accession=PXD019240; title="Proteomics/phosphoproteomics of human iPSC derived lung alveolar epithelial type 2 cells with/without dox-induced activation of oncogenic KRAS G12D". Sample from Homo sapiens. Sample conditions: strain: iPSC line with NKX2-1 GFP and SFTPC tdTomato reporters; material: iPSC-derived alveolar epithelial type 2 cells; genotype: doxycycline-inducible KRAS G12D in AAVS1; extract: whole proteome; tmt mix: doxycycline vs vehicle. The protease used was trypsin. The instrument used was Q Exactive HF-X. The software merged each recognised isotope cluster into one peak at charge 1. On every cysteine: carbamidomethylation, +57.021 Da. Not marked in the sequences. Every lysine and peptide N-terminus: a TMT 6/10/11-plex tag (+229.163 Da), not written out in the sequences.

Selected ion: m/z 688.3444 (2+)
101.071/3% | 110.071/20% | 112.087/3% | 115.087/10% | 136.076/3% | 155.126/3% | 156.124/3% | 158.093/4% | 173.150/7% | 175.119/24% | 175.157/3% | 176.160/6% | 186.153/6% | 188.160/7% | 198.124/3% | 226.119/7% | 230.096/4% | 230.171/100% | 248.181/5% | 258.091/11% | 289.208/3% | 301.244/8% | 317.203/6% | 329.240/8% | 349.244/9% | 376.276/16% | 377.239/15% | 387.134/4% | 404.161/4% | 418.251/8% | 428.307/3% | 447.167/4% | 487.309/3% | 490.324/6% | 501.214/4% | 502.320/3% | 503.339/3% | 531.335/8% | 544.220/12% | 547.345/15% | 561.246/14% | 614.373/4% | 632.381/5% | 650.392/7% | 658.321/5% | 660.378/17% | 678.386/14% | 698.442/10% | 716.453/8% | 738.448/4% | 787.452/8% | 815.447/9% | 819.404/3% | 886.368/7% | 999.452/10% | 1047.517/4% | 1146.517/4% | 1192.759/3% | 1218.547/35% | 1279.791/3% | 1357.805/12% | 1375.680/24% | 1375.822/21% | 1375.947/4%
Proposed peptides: {"FLGMHPCER": "confident, 99%"}
Modified residues: only the fixed ones | Calculated mass: 1374.6740 Da | Matched intensity: 53% | Cleavages seen: 6 of 8 | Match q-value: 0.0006 | Protein match: Coatomer subunit gamma-1 (COPG1, Q9Y678) | Position in protein: 807-815 | Neutral mass: 1374.674 Da | Order not fixed by the main ion series: P6-E8
Annotation: y1 +R at 175.119, y4 +PCE at 561.246, y7 +GMH at 886.368, y8 +L at 999.452, b1 +F at 377.239, b2 +L at 490.324, b3 +G at 547.345, b4 +M at 678.386, b5 +H at 815.447, y1-NH3 at 158.093, y3-NH3 at 447.167, y4-NH3 at 544.220, b4-H2O at 660.378, a1 at 349.244, a4 at 650.392, a5 at 787.452, prec at 1375.680, int(PCE) at 387.134, Imm-H at 110.071, Imm-R-NH3 at 112.087, whole tag at 230.171